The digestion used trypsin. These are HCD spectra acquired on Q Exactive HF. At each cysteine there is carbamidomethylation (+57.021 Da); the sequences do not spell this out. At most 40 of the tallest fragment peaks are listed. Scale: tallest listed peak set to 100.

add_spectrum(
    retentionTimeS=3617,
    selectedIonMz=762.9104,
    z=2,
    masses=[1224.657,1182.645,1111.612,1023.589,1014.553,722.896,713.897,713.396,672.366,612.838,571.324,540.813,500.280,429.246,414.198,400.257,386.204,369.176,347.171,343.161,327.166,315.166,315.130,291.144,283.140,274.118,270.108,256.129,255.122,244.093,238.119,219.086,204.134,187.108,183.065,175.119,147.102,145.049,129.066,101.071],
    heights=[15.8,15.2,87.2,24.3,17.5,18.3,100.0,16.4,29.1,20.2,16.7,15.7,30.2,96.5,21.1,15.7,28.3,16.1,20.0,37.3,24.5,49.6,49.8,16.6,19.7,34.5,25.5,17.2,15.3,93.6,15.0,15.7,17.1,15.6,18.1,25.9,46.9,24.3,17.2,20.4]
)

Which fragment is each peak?
y4 at 429.246, b3 at 244.093, y12 at 1111.612, y3-NH3 at 315.166, b4 at 343.161, y5 at 500.280, y7 at 672.366, a5 at 386.204, int APSA at 327.166, b5 at 414.198, a2 at 101.071, int APN at 283.140, y11 at 1014.553, b2 at 129.066, int APS at 256.129, y6 at 571.324, y13 at 1182.645, int APS-H2O at 238.119

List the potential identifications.
* GADVAPSAALTAAPNAK: probable

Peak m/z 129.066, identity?
The peak at m/z 129.066 belongs to b2, i.e. the first 2 residues (GA), charge 1+.

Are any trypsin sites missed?
No missed sites.

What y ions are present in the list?
y4, y5, y6, y7, y11, y12 and y13.